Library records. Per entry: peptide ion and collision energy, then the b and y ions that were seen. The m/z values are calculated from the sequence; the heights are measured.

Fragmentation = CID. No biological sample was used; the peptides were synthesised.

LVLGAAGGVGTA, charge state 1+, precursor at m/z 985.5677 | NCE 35
(461.235, 400) y6
(525.340, 900) b6
(532.273, 800) y7
(582.361, 900) b7
(603.310, 200) y8
(639.382, 2300) b8
(660.331, 1100) y9
(738.451, 9999) b9
(773.415, 2800) y10
(795.472, 2300) b10
(872.484, 100) y11
(896.520, 5400) b11

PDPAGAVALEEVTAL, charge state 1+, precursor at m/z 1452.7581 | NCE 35
(438.198, 104) b5
(509.235, 417) b6
(608.304, 1459) b7
(661.340, 208) y6
(679.341, 1562) b8
(774.424, 208) y7
(792.425, 2187) b9
(921.468, 2812) b10
(1050.510, 5209) b11
(1149.579, 9999) b12
(1240.678, 1562) y13
(1250.626, 5209) b13
(1321.663, 9477) b14

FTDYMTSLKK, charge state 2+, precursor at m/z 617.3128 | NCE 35
(249.123, 1720) b2
(275.208, 538) y2
(364.150, 2473) b3
(388.292, 538) y3
(435.741, 1720) y7²⁺
(475.324, 2258) y4
(493.255, 5161) y8²⁺
(527.214, 968) b4
(543.779, 6235) y9²⁺
(576.372, 4838) y5
(658.254, 645) b5
(707.412, 6127) y6
(759.302, 430) b6
(846.334, 215) b7
(870.475, 5805) y7
(959.418, 752) b8
(985.502, 9999) y8
(1086.550, 1398) y9
(1087.513, 968) b9

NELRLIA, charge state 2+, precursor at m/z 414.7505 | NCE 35
(203.139, 300) y2
(244.093, 2800) b2
(313.685, 800) b5²⁺
(316.223, 400) y3
(357.177, 3100) b3
(357.729, 400) y6²⁺
(370.227, 9999) b6²⁺
(472.324, 1300) y4
(513.278, 400) b4
(585.408, 6298) y5
(626.362, 1999) b5
(714.451, 200) y6
(739.446, 1300) b6

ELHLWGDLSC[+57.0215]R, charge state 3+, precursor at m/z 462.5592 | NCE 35
(175.119, 132) y1
(211.594, 658) y3²⁺
(268.136, 2106) y4²⁺
(325.650, 658) y5²⁺
(335.150, 2763) y2
(340.182, 263) b5²⁺
(354.161, 658) y6²⁺
(368.692, 263) b6²⁺
(422.182, 9999) y3
(426.206, 1053) b7²⁺
(447.200, 395) y7²⁺
(482.748, 3156) b8²⁺
(503.742, 263) y8²⁺
(526.264, 526) b9²⁺
(535.266, 2632) y4
(572.272, 263) y9²⁺
(650.293, 789) y5
(679.356, 263) b5
(707.314, 526) y6
(736.378, 263) b6
(851.405, 789) b7

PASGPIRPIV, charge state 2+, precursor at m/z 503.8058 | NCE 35
(169.097, 2273) b2
(256.129, 1363) b3
(313.151, 1212) b4
(328.223, 909) y3
(340.198, 303) b7²⁺
(347.734, 909) y6²⁺
(376.245, 303) y7²⁺
(388.724, 303) b8²⁺
(419.761, 303) y8²⁺
(445.266, 4697) b9²⁺
(484.324, 1666) y4
(523.287, 454) b6
(597.408, 454) y5
(679.389, 1970) b7
(694.461, 4697) y6
(751.482, 2878) y7
(838.515, 9999) y8
(889.525, 303) b9
(909.552, 1666) y9